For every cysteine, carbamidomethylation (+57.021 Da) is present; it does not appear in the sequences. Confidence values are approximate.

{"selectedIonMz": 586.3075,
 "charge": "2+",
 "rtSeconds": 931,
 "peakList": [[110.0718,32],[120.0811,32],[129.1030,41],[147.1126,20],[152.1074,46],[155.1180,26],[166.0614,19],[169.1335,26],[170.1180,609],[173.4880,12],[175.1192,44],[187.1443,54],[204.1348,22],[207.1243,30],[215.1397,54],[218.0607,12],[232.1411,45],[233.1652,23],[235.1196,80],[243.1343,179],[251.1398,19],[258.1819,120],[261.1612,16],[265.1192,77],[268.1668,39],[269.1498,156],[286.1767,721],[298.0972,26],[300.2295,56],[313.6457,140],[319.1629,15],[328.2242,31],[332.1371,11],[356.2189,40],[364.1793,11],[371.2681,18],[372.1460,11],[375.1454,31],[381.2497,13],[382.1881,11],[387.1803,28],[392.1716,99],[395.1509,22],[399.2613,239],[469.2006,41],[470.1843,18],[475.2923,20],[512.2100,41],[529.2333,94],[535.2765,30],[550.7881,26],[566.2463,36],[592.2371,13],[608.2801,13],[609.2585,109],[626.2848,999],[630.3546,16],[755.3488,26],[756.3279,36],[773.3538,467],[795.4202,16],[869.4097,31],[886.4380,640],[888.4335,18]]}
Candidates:
- AK[+86.0368]LFPHCGR (90%)
Precursor mass error: +3.1 ppm
Explained intensity: 76%
Bond coverage: 8 of 8
Species: Mus musculus
Neutral mass: 1170.600 Da
Order taken from the database: none
Assigned peaks:
y5: 626.2848
b2: 286.1767
y7: 886.4380
y6: 773.3538
b3: 399.2613
b2-NH3: 269.1498
y5^2: 313.6457
a2: 258.1819
y5-NH3: 609.2585
y3: 392.1716
y4: 529.2333
int(PH): 235.1196
y4^2: 265.1192
int(K[+86.0368]L-CO): 300.2295
y2: 232.1411
y1: 175.1192
y4-NH3: 512.2100
b2-H2O: 268.1668
y6-NH3: 756.3279
Imm-F: 120.0811
Imm-H: 110.0718
int(K[+86.0368]L): 328.2242
y7-NH3: 869.4097
y3-NH3: 375.1454
int(PH-CO): 207.1243
y6^2: 387.1803
y8^2: 550.7881
int(HC): 298.0972
int(LF-CO): 233.1652
int(PHC): 395.1509
int(K[+86.0368]LF): 475.2923
a3: 371.2681
int(LF): 261.1612
b3-H2O: 381.2497
int(CG): 218.0607
int(FPH): 382.1881

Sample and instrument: Material from Mus musculus was analysed. Cleavage enzyme: trypsin. Instrument and fragmentation method: Q Exactive Plus, HCD.